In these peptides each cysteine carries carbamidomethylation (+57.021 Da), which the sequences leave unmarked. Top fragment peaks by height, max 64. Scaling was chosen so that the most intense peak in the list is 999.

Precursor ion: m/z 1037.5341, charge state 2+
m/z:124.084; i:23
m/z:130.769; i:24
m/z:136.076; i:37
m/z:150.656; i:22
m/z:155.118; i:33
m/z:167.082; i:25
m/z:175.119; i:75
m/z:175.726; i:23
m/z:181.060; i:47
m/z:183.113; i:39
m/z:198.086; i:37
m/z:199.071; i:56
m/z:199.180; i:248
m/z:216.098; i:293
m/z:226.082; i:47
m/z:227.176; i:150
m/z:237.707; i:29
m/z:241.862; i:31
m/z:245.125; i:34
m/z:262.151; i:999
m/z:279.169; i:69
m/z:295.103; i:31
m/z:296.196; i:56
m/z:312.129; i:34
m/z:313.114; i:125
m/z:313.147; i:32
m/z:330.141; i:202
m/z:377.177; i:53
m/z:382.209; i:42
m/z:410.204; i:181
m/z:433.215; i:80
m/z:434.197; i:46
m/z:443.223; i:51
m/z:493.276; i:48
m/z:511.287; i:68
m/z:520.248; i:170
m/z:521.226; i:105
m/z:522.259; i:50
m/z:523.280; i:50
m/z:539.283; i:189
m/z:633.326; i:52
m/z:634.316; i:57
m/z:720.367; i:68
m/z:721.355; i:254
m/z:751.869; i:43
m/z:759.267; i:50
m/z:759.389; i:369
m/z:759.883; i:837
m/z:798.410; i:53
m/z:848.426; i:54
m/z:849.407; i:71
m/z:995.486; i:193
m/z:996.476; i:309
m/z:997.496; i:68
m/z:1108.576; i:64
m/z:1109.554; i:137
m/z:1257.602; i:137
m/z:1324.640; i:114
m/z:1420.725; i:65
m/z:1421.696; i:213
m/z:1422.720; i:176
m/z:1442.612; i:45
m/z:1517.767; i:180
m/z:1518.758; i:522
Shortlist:
1. LLSQNPPSQIFQSLSGN(deam)SR: very strong
Modifications: deamidation on N17
Formula: C89H144N26O31
Calculated monoisotopic mass: 2073.0491 Da
Precursor neutral mass: 2073.054 Da
Order not fixed by the main ion series: S3-N5, S8-Q9
Marked peaks:
175.12 y1
198.09 internal SQ-H2O
199.18 a2
216.10 internal SQ
227.18 b2
245.13 y2-NH3
262.15 y2
296.20 b3-H2O
312.13 internal SQN-H2O
330.14 internal SQN
377.18 y3
410.20 internal PPSQ
434.20 y4
443.22 internal LSQN
521.23 y5
539.28 b5-NH3
634.32 y6
721.36 y7
759.88 y14++
849.41 y8
996.48 y9
1109.55 y10
1324.64 y12
1421.70 y13
1518.76 y14

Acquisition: The sample derives from Homo sapiens. Digested with trypsin. The data were collected using HCD fragmentation.